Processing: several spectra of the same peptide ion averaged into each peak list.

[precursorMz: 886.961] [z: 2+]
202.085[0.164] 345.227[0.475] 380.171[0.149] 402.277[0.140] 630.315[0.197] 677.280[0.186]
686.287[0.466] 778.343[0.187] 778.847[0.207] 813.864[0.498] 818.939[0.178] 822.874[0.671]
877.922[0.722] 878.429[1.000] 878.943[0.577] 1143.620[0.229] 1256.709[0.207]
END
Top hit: HGANHLAEQLNKDGIR, 90%
Chemical formula: C74H121N27O24 | Share of listed intensity explained: 20% | Bonds covered: 4 of 15 | Protein: ATP-dependent RNA helicase RhlE (rhlE, P25888) | Position in protein: 256-271
Labelled peaks: 345.227 y3; 1143.620 y10; 1256.709 y11; 380.171 b4; 630.315 b6

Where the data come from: Origin (species): Escherichia coli. For these spectra the fragmentation method was HCD.